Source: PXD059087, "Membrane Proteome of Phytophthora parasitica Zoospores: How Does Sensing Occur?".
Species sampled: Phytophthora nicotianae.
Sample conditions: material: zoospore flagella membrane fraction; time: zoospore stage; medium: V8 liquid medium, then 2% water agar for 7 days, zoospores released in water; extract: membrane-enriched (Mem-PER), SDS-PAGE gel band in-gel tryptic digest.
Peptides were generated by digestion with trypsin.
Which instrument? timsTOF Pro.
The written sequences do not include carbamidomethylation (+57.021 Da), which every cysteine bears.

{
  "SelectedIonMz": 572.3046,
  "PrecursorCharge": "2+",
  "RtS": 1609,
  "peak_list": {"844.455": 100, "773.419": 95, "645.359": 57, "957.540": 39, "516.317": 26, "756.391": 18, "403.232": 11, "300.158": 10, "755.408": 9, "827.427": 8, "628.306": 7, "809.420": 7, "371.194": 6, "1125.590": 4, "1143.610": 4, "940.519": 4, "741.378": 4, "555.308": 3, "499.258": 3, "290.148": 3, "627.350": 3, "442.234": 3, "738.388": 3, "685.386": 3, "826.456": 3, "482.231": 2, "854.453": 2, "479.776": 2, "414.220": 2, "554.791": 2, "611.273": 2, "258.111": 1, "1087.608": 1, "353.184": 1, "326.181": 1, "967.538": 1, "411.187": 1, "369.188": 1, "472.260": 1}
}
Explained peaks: QE internal at 258.111; y2 at 290.148; b3 at 300.158; b4-H2O at 353.184; b4 at 371.194; y3 at 403.232; y7-NH3 2+ at 414.220; ELAQ internal at 442.234; b5-NH3 at 482.231; b5 at 499.258; y4 at 516.317; b6-NH3 at 611.273; y5-H2O at 627.350; y5 at 645.359; b7 at 741.378; y6-H2O at 755.408; y6-NH3 at 756.391; y6 at 773.419; y7-NH3 at 827.427; y7 at 844.455; y8-NH3 at 940.519; y8 at 957.540; precursor at 1143.610
Likeliest peptide: GELAQEILDR
Certainty: almost certain
Alternatives: none close
PTMs: none | Elemental formula: C48H82N14O18 | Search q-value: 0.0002